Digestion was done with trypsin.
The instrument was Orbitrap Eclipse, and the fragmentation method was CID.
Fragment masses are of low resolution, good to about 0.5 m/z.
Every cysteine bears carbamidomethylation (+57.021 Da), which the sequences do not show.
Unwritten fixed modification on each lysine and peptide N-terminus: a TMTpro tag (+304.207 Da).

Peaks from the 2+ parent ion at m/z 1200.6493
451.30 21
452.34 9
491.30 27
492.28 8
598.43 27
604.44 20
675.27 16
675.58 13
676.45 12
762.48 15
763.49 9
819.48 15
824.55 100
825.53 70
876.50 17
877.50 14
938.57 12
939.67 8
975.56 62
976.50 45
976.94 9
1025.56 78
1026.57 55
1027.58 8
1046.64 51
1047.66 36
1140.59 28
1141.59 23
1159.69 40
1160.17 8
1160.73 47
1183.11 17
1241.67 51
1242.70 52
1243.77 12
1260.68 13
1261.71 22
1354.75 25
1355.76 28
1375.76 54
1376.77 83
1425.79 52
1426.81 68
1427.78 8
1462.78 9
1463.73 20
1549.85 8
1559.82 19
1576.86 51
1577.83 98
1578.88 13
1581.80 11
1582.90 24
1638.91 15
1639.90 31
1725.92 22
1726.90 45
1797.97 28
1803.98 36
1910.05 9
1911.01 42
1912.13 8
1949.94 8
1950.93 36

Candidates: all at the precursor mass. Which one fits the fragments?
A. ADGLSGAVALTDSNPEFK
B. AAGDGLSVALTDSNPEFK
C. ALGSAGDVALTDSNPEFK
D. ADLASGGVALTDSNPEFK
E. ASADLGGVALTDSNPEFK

Select D (ADLASGGVALTDSNPEFK). Match counts for b and y ions: 21 for A, 20 for B, 21 for C, 27 for D and 22 for E.

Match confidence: secure, 99%
Peak identities:
ion	m/z
y(1)	451.30
y(1) isotope	452.34
b(2)	491.30
b(2) isotope	492.28
y(2)	598.43
b(3)	604.44
b(4)	675.58
b(5)	762.48
b(5) isotope	763.49
b(6)	819.48
y(4)	824.55
b(7)	876.50
y(5)	938.57
y(5) isotope	939.67
b(8)	975.56
b(8) isotope	976.50
y(6)	1025.56
y(6) isotope	1026.57
b(9)	1046.64
b(9) isotope	1047.66
y(7)	1140.59
y(7) isotope	1141.59
b(10)	1159.69
y(8)	1241.67
b(11)-H2O	1242.70
b(11)-H2O isotope	1243.77
b(11)	1260.68
y(9)	1354.75
b(12)	1375.76
y(10)	1425.79
b(13)	1462.78
b(14)-NH3	1559.82
b(14)	1576.86
y(12)	1581.80
y(13)	1638.91
y(14)	1725.92
y(16)	1910.05
b(17)	1949.94